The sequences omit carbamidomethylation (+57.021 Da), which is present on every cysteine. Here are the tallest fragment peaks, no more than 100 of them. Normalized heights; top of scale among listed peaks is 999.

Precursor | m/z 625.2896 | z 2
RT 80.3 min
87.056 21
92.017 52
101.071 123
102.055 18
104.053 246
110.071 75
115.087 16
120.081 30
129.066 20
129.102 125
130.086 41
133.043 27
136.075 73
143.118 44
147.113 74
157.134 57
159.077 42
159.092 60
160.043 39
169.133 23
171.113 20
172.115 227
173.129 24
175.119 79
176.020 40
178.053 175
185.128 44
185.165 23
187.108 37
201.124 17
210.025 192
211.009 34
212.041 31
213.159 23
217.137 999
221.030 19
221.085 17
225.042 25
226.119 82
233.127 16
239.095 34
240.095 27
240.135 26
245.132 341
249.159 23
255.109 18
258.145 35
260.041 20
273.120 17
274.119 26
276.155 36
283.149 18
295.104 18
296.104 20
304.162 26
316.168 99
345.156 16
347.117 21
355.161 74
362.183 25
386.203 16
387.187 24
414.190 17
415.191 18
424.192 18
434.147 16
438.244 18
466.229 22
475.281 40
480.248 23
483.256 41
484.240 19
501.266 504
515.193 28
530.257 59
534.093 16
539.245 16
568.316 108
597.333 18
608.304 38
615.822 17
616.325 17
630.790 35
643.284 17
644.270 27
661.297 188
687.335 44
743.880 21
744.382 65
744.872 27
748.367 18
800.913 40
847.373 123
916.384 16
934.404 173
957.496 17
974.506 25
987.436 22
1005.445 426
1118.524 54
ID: MLASWCPQEK (99%)
Mods: only the fixed ones
Molecular formula: C54H84N14O16S2
Calculated mass: 1248.5631 Da
Mass error: +1.2 ppm
Intensity explained: 64%
Fragment matches:
ion	m/z
y1 +K	147.113
y2 +E	276.155
y4 +PQ	501.266
y5 +C	661.297
y6 +W	847.373
y6^2	424.192
y7 +S	934.404
y8 +A	1005.445
y9 +L	1118.524
b2 +ML	245.132
b3 +A	316.168
y1-H2O	129.102
y1-NH3	130.086
y2-H2O	258.145
y3-H2O	386.203
y3-NH3	387.187
y4-H2O	483.256
y4-NH3	484.240
y5-H2O	643.284
y5-NH3	644.270
y6-H2O^2	415.191
y8-H2O	987.436
a2	217.137
int. LA-CO	157.134
int. AS	159.077
int. LA	185.128
int. PQ	226.119
int. SW	274.119
int. ASW	345.156
int. WC	347.117
int. PQE	355.161
int. SWC	434.147
int. CPQE	515.193
imm. Q	101.071
imm. E	102.055
imm. M	104.053
imm. C(cam)	133.043
imm. W	159.092

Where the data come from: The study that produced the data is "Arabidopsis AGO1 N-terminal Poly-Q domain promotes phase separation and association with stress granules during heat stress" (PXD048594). Sample species: Arabidopsis thaliana. Experimental condition: material: seedlings, GFP immunoprecipitate. Enzymatic digestion was performed using trypsin. MS instrument: Q Exactive Plus.